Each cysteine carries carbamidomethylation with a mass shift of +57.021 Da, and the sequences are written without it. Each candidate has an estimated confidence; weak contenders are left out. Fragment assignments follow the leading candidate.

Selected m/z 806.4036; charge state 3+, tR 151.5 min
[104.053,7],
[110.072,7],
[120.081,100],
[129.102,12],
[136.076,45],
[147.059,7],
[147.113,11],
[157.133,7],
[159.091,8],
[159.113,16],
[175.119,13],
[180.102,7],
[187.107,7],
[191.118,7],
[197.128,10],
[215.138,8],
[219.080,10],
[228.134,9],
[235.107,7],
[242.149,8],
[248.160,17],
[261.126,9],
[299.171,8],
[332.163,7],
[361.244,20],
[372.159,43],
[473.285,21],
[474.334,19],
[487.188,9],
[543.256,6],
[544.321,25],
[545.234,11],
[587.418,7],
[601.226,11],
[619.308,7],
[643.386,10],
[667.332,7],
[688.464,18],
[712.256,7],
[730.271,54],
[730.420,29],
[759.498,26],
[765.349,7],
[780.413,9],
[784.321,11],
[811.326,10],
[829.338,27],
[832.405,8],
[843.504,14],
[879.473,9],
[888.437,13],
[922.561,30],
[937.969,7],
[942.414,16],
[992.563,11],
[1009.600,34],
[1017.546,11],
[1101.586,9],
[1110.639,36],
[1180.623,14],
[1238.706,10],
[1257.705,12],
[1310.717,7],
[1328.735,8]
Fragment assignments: 120.081 Imm-F, 730.271 b6, 136.076 Imm-Y, 372.159 b3, 1110.639 y10, 1009.600 y9, 922.561 y8, 829.338 b7, 759.498 y7, 361.244 y3, 474.334 y4, 688.464 y6, 248.160 y2, 942.414 b8, 129.102 y1-H2O, 1257.705 y11, 992.563 y9-NH3, 601.226 b5, 147.113 y1, 811.326 b7-H2O, 219.080 internal M[+15.9949]A, 197.128 a2, 261.126 internal LM[+15.9949], 487.188 b4, 1328.735 y12, 215.138 internal TI, 587.418 y5, 1310.717 y12-H2O, 712.256 b6-H2O, 332.163 internal LM[+15.9949]A, 235.107 internal YA, 104.053 Imm-M
Possible sequences:
1) [-17.0265]-QLM[+15.9949]DNEVLM[+15.9949]AFTSYATIILTK	0.99
Modifications: cyclisation to pyroglutamate on the N-terminus, oxidation on M3 and oxidation on M9
Molecular formula: C108H173N23O35S2
Mass error: -0.7 ppm
Share of listed intensity explained: 65%
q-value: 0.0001
From protein: Microsomal glutathione S-transferase 1 (Mgst1, Q91VS7)
Protein positions: 6-26
Measured neutral mass: 2416.189 Da
Order taken from the database: Q1-M3

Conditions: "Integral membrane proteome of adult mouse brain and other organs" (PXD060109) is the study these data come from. Biological source: Mus musculus. Proteolysis: trypsin.